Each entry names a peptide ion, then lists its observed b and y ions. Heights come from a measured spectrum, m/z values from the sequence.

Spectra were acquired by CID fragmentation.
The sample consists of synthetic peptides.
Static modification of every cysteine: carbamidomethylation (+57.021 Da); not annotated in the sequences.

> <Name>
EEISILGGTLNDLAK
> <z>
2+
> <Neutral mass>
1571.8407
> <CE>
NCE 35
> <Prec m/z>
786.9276
mass/charge intensity %  Annotation
===================================
    259.092           4         b2+
    331.234           3         y3+
    372.177           6         b3+
    416.232           1        y8++
    446.261           3         y4+
    459.209           4         b4+
    501.285           1       y10++
    560.304          12         y5+
    572.293          11         b5+
    601.343           3       y12++
    657.885          12       y13++
    673.388          17         y6+
    685.377          16         b6+
    722.406           2       y14++
    742.398           8         b7+
    774.436           9         y7+
    799.420           2         b8+
    831.457          32         y8+
    888.479         100         y9+
    900.467           3         b9+
   1001.563          69        y10+
   1013.551           9        b10+
   1114.647           8        y11+
   1127.594           3        b11+
   1201.679          15        y12+
   1242.621           3        b12+
   1314.763           2        y13+
   1355.705           6        b13+
   1426.742           9        b14+
   1443.805           1        y14+
END

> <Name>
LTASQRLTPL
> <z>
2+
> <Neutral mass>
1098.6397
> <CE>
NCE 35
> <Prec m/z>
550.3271
mass/charge intensity %  Annotation
===================================
    215.139           7         b2+
    229.155          60         y2+
    286.176           2         b3+
    300.197           3        y5++
    329.188           1        b6++
    330.202          12         y3+
    364.227           1        y6++
    373.208           4         b4+
    436.253           5        b8++
    443.261          15        y8++
    443.286          15         y4+
    493.785          15        y9++
    501.267           6         b5+
    599.388           3         y5+
    657.368           5         b6+
    727.446           4         y6+
    770.452           9         b7+
    814.478           5         y7+
    871.500         100         b8+
    885.515           9         y8+
    968.552          13         b9+
    986.563           1         y9+
END

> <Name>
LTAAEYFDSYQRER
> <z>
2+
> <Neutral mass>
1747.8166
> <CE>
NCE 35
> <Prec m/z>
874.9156
mass/charge intensity %  Annotation
===================================
    286.176           1         b3+
    304.162           2         y2+
    357.213           5         b4+
    460.263           7         y3+
    477.225           3        y7++
    486.256           8         b5+
    588.321           2         y4+
    632.291          13        y9++
    649.319           4         b6+
    723.338           2       b12++
    751.385          12         y5+
    767.850          12       y12++
    787.860           5       b13++
    796.388          12         b7+
    818.374          21       y13++
    838.417         100         y6+
    911.415          16         b8+
    953.444           5         y7+
    998.447           3         b9+
   1100.512           2         y8+
   1161.510           1        b10+
   1289.568           2        b11+
   1392.618           2        y10+
   1445.670           2        b12+
   1463.655           2        y11+
   1534.692           1        y12+
   1574.712          13        b13+
END

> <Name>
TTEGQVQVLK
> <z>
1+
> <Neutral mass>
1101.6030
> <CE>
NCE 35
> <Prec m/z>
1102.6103
mass/charge intensity %  Annotation
===================================
    332.145           1         b3+
    359.265           5         y3+
    389.167           3         b4+
    487.324          49         y4+
    517.225          17         b5+
    586.392          39         y5+
    616.294          33         b6+
    714.451           9         y6+
    744.352          33         b7+
    771.472         100         y7+
    843.421          59         b8+
    900.515          35         y8+
    956.505          36         b9+
   1001.563           7         y9+
END

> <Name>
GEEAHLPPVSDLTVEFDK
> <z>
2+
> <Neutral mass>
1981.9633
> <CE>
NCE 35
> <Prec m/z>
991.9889
mass/charge intensity %  Annotation
===================================
    316.114           1         b3+
    387.151           1         b4+
    409.208           2         y3+
    465.738           1        b9++
    509.254           1       b10++
    524.210           7         b5+
    527.259           1        y9++
    538.251           2         y4+
    637.294          58         b6+
    637.319          58         y5+
    673.833           1       b13++
    673.846           1       y12++
    723.367           1       b14++
    730.388           1       y13++
    734.347           2         b7+
    738.367           2         y6+
    787.888           1       b15++
    798.917           3       y14++
    831.400           1         b8+
    834.436           5       y15++
    851.451           6         y7+
    861.423           1       b16++
    898.957           3       y16++
    918.936           4       b17++
    930.468           4         b9+
    963.478           1       y17++
    966.478           1         y8+
   1017.500           1        b10+
   1053.510           3         y9+
   1132.527           4        b11+
   1152.578           1        y10+
   1245.611           1        b12+
   1249.631           4        y11+
   1346.659         100        b13+
   1346.684         100        y12+
   1445.727           3        b14+
   1459.768           6        y13+
   1574.770           3        b15+
   1596.827           1        y14+
   1721.838           1        b16+
   1836.865           1        b17+
END

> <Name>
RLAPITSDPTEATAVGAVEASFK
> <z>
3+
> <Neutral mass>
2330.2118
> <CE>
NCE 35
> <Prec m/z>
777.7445
mass/charge intensity %  Annotation
===================================
    219.645           1        b4++
    270.192           2         b2+
    276.187           1        b5++
    294.181           5         y2+
    341.230           5         b3+
    370.227           1        b7++
    376.203           2        y7++
    381.213          12         y3+
    427.740           2        b8++
    438.282           3         b4+
    452.250          17         y4+
    454.248          13        y9++
    526.790           3       b10++
    540.290           5       y11++
    551.366           3         b5+
    581.293          17         y5+
    591.312           5       b11++
    626.830          21       b12++
    640.330           6       y13++
    652.414           6         b6+
    677.354          26       b13++
    680.361          22         y6+
    690.854           7       y14++
    712.873          33       b14++
    739.380          12       y15++
    739.446          12         b7+
    751.398          33         y7+
    762.407         100       b15++
    790.918          10       b16++
    796.894           2       y16++
    808.420          77         y8+
    826.436          27       b17++
    840.410           4       y17++
    854.473          13         b8+
    875.970          35       b18++
    890.934           2       y18++
    907.488          70         y9+
    940.492          32       b19++
    951.526           6         b9+
    976.010          45       b20++
    978.525          12        y10+
    996.002           6       y20++
   1019.526          28       b21++
   1031.521           5       y21++
   1052.573          10        b10+
   1079.573           9        y11+
   1093.060          10       b22++
   1150.610           2        y12+
   1181.616           5        b11+
   1252.653           2        b12+
   1353.701           1        b13+
   1380.701           1        y14+
   1424.738           1        b14+
   1651.865           1        b17+
END

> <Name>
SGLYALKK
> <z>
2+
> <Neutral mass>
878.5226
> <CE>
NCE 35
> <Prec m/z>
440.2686
mass/charge intensity %  Annotation
===================================
    145.061           3         b2+
    147.113           9         y1+
    230.168           2        y4++
    258.145          22         b3+
    275.208           8         y2+
    311.700           4        y5++
    368.242          42        y6++
    388.292          13         y3+
    396.753          32        y7++
    421.208           5         b4+
    459.329          48         y4+
    492.245          11         b5+
    605.329          17         b6+
    622.392         100         y5+
    733.424           3         b7+
    735.476          14         y6+
    792.498           4         y7+
END

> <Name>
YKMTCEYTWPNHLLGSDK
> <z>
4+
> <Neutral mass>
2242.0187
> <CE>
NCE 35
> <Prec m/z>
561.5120
mass/charge intensity %  Annotation
===================================
    175.090           2        y3++
    203.600           1        y4++
    212.107           1        b3++
    257.145           1       y7+++
    260.142           6        y5++
    262.140           2         y2+
    292.166          11         b2+
    295.159           1       y8+++
    327.510           7       y9+++
    342.646           8        b5++
    349.172           3         y3+
    385.214           4        y7++
    389.537          14      y10+++
    406.193           9         y4+
    407.167          14        b6++
    423.206          11         b3+
    423.219          11      y11+++
    442.235           4        y8++
    477.574          13      y12+++
    488.699          21        b7++
    490.762          96        y9++
    519.277          22         y5+
    520.588           7      y13+++
    524.254          14         b4+
    539.223          29        b8++
    573.931           4      y14+++
    583.801          45       y10++
    607.614           7      y15+++
    613.285           2      b14+++
    632.262          24        b9++
    632.292          24      b15+++
    632.361          24         y6+
    634.325         100       y11++
    651.294           9      y16+++
    661.303           8      b16+++
    680.789           5       b10++
    684.284          10         b5+
    693.992           9      y17+++
    699.645           4      b17+++
    715.857          48       y12++
    769.420           5         y7+
    780.378          17       y13++
    806.340           3       b12++
    813.327          14         b6+
    860.393           2       y14++
    883.463           1         y8+
    910.917           2       y15++
    919.424           2       b14++
    976.390           5         b7+
    976.438           5       y16++
    980.516           9         y9+
    991.450           1       b16++
   1040.485           1       y17++
   1077.438           6         b8+
   1166.595           1        y10+
   1263.517           1         b9+
END

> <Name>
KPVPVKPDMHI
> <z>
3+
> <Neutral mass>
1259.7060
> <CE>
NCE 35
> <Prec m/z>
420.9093
mass/charge intensity %  Annotation
===================================
    132.102           6         y1+
    163.115           1        b3++
    226.155           4         b2+
    258.118           1        y4++
    261.176           1        b5++
    269.161          10         y2+
    306.644          77        y5++
    325.223          17         b3+
    370.692           5        y6++
    373.750           3        b7++
    400.201          38         y3+
    420.226           1        y7++
    431.263          20        b8++
    468.752         100        y8++
    496.784           9        b9++
    515.228           5         y4+
    518.286          13        y9++
    521.345          31         b5+
    565.313          65       b10++
    566.813          87       y10++
    612.281          61         y5+
    649.440          15         b6+
    740.376           4         y6+
    746.492           1         b7+
    839.444           1         y7+
    861.519           1         b8+
    936.497          18         y8+
    992.560           1         b9+
   1035.566           1         y9+
END

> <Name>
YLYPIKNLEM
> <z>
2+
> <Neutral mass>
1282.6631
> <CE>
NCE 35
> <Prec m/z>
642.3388
mass/charge intensity %  Annotation
===================================
    277.155          35         b2+
    279.101           4         y2+
    317.665           1        y5++
    374.207           1        y6++
    392.185           1         y3+
    422.733           4        y7++
    440.218          36         b3+
    446.750           1        b7++
    503.292           2        b8++
    504.265          58        y8++
    506.228           2         y4+
    537.271           2         b4+
    560.807           2        y9++
    567.813          41        b9++
    634.323          10         y5+
    650.355           4         b5+
    747.407           3         y6+
    778.450           2         b6+
    844.460         100         y7+
    892.493           2         b7+
   1005.577          18         b8+
   1007.523          36         y8+
   1120.607           1         y9+
   1134.619          29         b9+
END